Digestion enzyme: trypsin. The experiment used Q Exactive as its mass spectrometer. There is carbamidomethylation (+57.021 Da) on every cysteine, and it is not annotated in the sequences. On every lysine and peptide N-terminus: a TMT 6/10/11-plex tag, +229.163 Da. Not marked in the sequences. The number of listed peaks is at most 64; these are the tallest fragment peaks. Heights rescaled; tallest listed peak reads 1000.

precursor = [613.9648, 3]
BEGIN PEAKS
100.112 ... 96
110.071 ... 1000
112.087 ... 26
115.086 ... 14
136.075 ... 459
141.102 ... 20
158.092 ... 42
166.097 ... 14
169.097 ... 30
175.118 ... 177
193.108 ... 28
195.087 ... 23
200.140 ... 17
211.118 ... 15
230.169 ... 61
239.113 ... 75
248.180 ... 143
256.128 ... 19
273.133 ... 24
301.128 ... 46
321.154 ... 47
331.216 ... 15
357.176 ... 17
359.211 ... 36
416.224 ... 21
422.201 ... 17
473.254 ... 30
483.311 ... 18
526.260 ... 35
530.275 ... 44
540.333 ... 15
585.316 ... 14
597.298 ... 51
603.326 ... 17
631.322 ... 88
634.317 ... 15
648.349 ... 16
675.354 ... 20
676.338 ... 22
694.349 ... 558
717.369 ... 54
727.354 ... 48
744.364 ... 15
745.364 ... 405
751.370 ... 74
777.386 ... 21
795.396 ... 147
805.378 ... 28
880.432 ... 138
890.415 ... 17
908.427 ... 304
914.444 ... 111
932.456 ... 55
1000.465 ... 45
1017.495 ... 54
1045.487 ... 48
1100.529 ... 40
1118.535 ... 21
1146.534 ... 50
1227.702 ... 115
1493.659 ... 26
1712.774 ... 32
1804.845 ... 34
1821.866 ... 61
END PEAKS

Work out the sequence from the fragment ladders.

The precursor ion at m/z 613.9648 carries charge 3+, so its neutral mass is 1838.873 Da.

Stepping through the y ions from the C-terminus, beginning from water plus a proton (19.018):
y1 175.118: +156.100 = R
y ion 526.260: +351.142 = an unassigned stretch
y ion 597.298: +71.038 = A
y ion 694.349: +97.051 = P
y ion 795.396: +101.047 = T
y ion 932.456: +137.060 = H
MH+ minus the last y ion: 907.42 = an unassigned stretch

b ions in order from the N-terminus, measured from a proton (1.007):
b1 359.211: +358.204 = E with the terminal +229.16
b2 473.254: +114.043 = N
b3 530.275: +57.021 = G
b4 631.322: +101.047 = T
b5 745.364: +114.042 = N
b6 908.427: +163.063 = Y
b7 1045.487: +137.060 = H
b8 1146.534: +101.047 = T

Reading, N- to C-terminus: ENGTNYHTPA{351.142}R (unresolved stretches are given as masses).

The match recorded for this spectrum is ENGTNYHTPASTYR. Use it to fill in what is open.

STY accounts for the 351.142 gap (calc. 351.143).
Total: 1838.875 Da calculated, 1838.873 Da from the precursor.

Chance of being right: 0.99
Interpreted peaks:
Imm-H 110.071
y6 694.349
Imm-Y 136.075
b5 745.364
b6 908.427
y1 175.118
y7 795.396
a6 880.432
y8-H2O 914.444
b4 631.322
internal-HT 239.113
intact tag 230.169
y8 932.456
a7 1017.495
a5 717.369
y5 597.298
b8 1146.534
b7 1045.487
b5-H2O 727.354
y2-NH3 321.154
internal-YH 301.128
b3 530.275
y1-NH3 158.092
b1 359.211
y4 526.260
internal-PA 169.097
b2 473.254
Imm-R-NH3 112.087
internal-YH-CO 273.133
y6-H2O 676.338
y7-H2O 777.386
a8 1118.535
internal-PA-CO 141.102
internal-PAS 256.128
b6-H2O 890.415
y3-NH3 422.201
internal-TPAS 357.176
a4 603.326
internal-HT-CO 211.118
a1 331.216